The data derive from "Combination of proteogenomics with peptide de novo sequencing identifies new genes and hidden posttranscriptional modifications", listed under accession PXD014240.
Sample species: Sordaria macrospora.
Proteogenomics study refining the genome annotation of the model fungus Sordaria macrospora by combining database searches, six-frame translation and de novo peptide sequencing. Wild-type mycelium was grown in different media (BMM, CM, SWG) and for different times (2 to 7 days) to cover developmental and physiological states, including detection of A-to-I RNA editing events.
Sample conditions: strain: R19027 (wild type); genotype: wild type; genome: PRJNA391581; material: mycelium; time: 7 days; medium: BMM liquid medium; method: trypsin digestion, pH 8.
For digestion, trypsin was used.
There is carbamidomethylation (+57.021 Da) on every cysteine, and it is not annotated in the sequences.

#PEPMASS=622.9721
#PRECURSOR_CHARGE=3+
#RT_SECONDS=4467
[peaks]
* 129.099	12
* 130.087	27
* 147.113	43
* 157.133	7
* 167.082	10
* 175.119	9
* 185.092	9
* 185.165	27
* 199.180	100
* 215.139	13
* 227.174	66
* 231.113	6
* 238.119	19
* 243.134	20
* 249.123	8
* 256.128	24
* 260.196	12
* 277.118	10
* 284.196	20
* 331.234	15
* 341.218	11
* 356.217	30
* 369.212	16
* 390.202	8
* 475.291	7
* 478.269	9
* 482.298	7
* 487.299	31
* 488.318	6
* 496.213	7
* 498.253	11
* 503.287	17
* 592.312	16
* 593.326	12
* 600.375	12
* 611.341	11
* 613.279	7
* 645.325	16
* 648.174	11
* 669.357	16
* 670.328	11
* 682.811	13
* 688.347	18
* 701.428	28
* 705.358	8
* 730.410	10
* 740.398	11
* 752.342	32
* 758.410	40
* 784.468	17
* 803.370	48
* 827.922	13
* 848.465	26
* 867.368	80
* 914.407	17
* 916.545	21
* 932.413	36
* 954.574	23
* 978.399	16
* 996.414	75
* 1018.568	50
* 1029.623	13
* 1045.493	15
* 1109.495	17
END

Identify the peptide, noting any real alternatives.
LLEFPSALEDCNM(ox)AIK
ID confidence: almost certain
Competing matches: nothing close

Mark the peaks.
147.113 y1, 260.196 y2, 331.234 y3, 478.269 y4, 592.312 y5, 752.342 y6, 867.368 y7, 996.414 y8, 1109.495 y9, 682.811 y12^2, 227.174 b2, 356.217 b3, 503.287 b4, 758.410 b7, 130.087 y1-NH3, 688.347 y6-CH4SO, 803.370 y7-CH4SO, 932.413 y8-CH4SO, 978.399 y8-H2O, 1045.493 y9-CH4SO, 669.357 b6-H2O, 740.398 b7-H2O, 199.180 a2, 475.291 a4, 730.410 a7, 167.082 int(PS-H2O), 185.092 int(PS), 215.139 int(LE-CO), 238.119 int(PSA-H2O), 243.134 int(LE), 249.123 int(EF-CO), 256.128 int(PSA), 277.118 int(EF), 369.212 int(PSAL), 390.202 int(LEF), 498.253 int(PSALE), 613.279 int(PSALED)

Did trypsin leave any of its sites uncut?
No missed sites.

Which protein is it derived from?
STI1 domain-containing protein (SMACR_01394, A0A8S8ZUE7), residues 431 to 446.